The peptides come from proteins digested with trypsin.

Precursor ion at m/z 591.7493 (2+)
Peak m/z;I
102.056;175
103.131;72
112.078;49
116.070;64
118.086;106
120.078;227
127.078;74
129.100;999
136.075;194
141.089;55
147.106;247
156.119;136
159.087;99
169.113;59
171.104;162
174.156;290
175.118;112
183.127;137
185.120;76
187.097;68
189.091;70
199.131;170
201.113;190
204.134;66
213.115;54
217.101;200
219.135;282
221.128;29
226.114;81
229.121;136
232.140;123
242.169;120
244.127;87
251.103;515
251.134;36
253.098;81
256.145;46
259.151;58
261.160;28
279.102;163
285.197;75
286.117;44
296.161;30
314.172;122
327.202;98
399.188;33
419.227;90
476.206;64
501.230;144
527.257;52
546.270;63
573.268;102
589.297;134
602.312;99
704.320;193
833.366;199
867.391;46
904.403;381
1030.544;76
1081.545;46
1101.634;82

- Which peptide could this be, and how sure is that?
  DYAEDLEDGR, 99%

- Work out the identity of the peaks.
  a2: 251.10
y8: 904.40
y7: 833.37
imm. Y: 136.08
y6: 704.32
imm. E: 102.06
b2: 279.10
y5: 589.30
y2: 232.14
y1: 175.12
y4: 476.21

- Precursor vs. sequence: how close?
  Since the calculated m/z is 591.7491, the error works out to +0.3 ppm.

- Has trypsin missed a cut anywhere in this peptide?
  No missed cleavages.

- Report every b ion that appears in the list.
  b2.

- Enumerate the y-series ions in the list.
  y1, y2, y4, y5, y6, y7 and y8.